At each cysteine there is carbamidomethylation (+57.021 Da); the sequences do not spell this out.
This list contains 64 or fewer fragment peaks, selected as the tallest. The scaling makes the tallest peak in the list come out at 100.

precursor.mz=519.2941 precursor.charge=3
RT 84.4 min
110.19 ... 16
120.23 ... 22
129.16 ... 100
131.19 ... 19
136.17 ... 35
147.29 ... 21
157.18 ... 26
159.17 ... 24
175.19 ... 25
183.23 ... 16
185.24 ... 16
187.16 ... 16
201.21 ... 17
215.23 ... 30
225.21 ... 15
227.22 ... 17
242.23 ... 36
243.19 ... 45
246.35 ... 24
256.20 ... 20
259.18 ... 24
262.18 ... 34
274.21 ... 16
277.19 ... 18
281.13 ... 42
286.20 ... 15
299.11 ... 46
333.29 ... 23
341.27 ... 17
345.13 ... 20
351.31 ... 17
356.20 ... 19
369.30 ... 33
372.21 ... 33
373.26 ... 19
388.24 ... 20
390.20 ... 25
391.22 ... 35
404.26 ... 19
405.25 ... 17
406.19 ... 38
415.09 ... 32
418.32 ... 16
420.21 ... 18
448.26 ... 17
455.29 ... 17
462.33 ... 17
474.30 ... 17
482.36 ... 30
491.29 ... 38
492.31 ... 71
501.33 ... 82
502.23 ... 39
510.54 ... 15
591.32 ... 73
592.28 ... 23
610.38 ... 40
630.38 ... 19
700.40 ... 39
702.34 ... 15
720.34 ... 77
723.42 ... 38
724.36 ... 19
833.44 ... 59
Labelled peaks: 157.18 y1-H2O; 175.19 y1; 242.23 b2; 262.18 y2; 391.22 y3; 492.31 y4; 591.32 y5; 592.28 y5 13C; 610.38 b6; 702.34 y6-H2O; 720.34 y6; 723.42 b7; 724.36 b7 13C; 833.44 y7
Peptide: IQPGTLILEVTESR - firm, 99%
Theoretical neutral mass: 1554.8617 Da | Error: -0.8 ppm | Explained intensity: 30% | Measured neutral mass: 1554.860 Da | Stretches of unproven order: I1-Q2, P3-L6

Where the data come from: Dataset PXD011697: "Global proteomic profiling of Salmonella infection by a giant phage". Sample details: organism: Salmonella enterica serovar Typhimurium; material: cells; medium: M9CA medium with glucose. Digestion of the proteins employed trypsin. Data acquired on Orbitrap Fusion Lumos. Fragment tolerance: 0.5 m/z.